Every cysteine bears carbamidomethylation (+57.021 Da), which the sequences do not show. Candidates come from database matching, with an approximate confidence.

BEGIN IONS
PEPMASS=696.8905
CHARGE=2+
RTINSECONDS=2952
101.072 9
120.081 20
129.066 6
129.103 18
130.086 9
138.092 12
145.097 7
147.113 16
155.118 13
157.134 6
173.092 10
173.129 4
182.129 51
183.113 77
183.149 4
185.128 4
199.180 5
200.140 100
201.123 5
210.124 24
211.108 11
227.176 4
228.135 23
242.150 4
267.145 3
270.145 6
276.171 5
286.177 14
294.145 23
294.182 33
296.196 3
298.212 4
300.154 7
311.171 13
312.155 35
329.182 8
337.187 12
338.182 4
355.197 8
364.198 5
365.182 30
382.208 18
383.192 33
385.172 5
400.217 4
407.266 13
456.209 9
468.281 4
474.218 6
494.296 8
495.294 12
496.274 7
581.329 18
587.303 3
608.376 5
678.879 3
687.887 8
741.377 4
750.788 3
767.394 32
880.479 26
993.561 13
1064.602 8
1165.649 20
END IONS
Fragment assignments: 147.113 [y1]; 294.182 [y2]; 407.266 [y3]; 494.296 [y4]; 581.329 [y5]; 767.394 [y7]; 880.479 [y8]; 993.561 [y9]; 1064.602 [y10]; 1165.649 [y11]; 228.135 [b2]; 329.182 [b3]; 400.217 [b4]; 129.103 [y1-H2O]; 130.086 [y1-NH3]; 276.171 [y2-H2O]; 210.124 [b2-H2O]; 211.108 [b2-NH3]; 311.171 [b3-H2O]; 312.155 [b3-NH3]; 382.208 [b4-H2O]; 383.192 [b4-NH3]; 495.294 [b5-H2O]; 496.274 [b5-NH3]; 608.376 [b6-H2O]; 101.072 [a1]; 200.140 [a2]; 687.887 [p-H2O 2+]; 145.097 [int(TA-CO)]; 157.134 [int(AL-CO)]; 173.092 [int(TA)]; 173.129 [int(VT-CO)]; 183.113 [int(VT-H2O)]; 185.128 [int(AL)]; 199.180 [int(LL-CO)]; 201.123 [int(VT)]; 227.176 [int(LL)]; 286.177 [int(TAL)]; 298.212 [int(ALL)]; 300.154 [int(LAD)]; 120.081 [immonium F]
Top hit: QVTALLADSSLFK (confident, 99%)
Mods: none; Error: +0.3 ppm; Intensity explained: 76%; Backbone bonds with an ion: 10 of 12; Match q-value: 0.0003; Observed mass: 1391.766 Da

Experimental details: The sample is from Macrostomum lignano. Recorded for this sample: strain: DV1. Proteins were digested with trypsin. How were the spectra acquired? On Q Exactive, using HCD.